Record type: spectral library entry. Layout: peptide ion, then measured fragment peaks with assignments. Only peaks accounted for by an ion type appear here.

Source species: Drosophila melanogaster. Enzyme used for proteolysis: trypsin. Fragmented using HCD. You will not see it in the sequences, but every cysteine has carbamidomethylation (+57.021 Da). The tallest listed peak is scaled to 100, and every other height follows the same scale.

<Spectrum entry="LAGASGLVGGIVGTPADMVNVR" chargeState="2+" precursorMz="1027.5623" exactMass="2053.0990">
<mz>104.0533 157.1340 175.1194 185.1288 214.1562 242.1503 313.1878 357.2164 457.2436 542.3329 570.3284 618.3418 669.4003 901.4566 1059.5286 1158.5950 1271.6913 1328.6914 1385.7295 1484.7793</mz>
<abundance>11 19 29 18 14 25 13 14 15 24 14 23 14 68 83 99 15 24 100 32</abundance>
<annotation>"imm. M" "a2" "y1" "b2" "a3" "b3" "b4" "internal SGLV" "b6" "a7" "b7" "y5" "b8" "y8" "y10" "y11" "y12" "y13" "y14" "y15"</annotation>
</Spectrum>
Estimated confidence: 99%

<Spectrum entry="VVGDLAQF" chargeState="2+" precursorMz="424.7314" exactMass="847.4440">
<mz>101.0718 120.0815 166.0871 171.1501 199.1448 272.1251 276.1351 277.1198 286.1410 294.1455 300.1566 357.1780 371.1937 385.2094 456.2837 484.2784 555.3159</mz>
<abundance>27 100 72 46 25 15 32 32 25 7 5 24 14 16 11 21 6</abundance>
<annotation>"imm. Q" "imm. F" "y1" "a2" "b2" "internal VGD" "y2-H2O" "y2-NH3" "internal GDL" "y2" "internal DLA" "internal GDLA" "b4" "internal VGDL" "a5" "b5" "b6"</annotation>
</Spectrum>
Estimated confidence: 98%

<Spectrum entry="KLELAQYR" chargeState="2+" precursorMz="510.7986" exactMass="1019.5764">
<mz>101.0719 101.1083 102.0558 136.0765 158.0931 175.1198 214.1926 215.1402 224.1766 225.1611 242.1871 243.1354 321.1571 338.1841 343.2355 353.2195 354.2037 371.2303 449.2170 466.2417 537.2806 650.3652 761.3982 779.4086 892.4935</mz>
<abundance>3 11 3 6 4 14 3 4 8 5 6 5 4 4 6 4 3 4 3 6 24 36 6 100 83</abundance>
<annotation>"imm. Q" "a1" "imm. E" "imm. Y" "y1-NH3" "y1" "a2" "internal LE-CO" "b2-H2O" "b2-NH3" "b2" "internal LE" "y2-NH3" "y2" "a3" "b3-H2O" "b3-NH3" "b3" "y3-NH3" "y3" "y4" "y5" "y6-H2O" "y6" "y7"</annotation>
</Spectrum>
Estimated confidence: 99%

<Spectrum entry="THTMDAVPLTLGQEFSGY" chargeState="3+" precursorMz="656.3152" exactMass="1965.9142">
<mz>102.0556 110.0720 120.0815 136.0762 143.1181 145.0613 171.1130 182.0819 183.1501 186.0882 197.1296 211.1452 221.0931 235.1084 239.1032 239.1151 258.1100 268.1665 294.1823 299.1721 312.1924 315.1309 326.1354 340.1631 568.2198 586.2316 610.3575 639.2566 728.3425 738.3271 756.3369 966.4738 1049.5087 1067.5269</mz>
<abundance>6 13 50 73 5 4 9 100 18 15 6 14 5 6 48 23 6 4 35 7 23 11 12 9 10 9 8 19 12 26 90 5 9 5</abundance>
<annotation>"imm. E" "imm. H" "imm. F" "imm. Y" "internal AV-CO" "internal SG" "internal AV" "y1" "internal PL-CO" "internal GQ" "internal VP" "internal PL" "y2-H2O" "internal FS" "y2" "b2" "internal QE" "internal AVP" "internal PLT-H2O" "internal LGQ" "internal PLT" "internal GQE" "y3" "b3" "b5-H2O" "b5" "internal PLTLGQ" "b6-H2O" "a7" "b7-H2O" "b7" "b9" "b10-H2O" "b10"</annotation>
</Spectrum>
Estimated confidence: 99%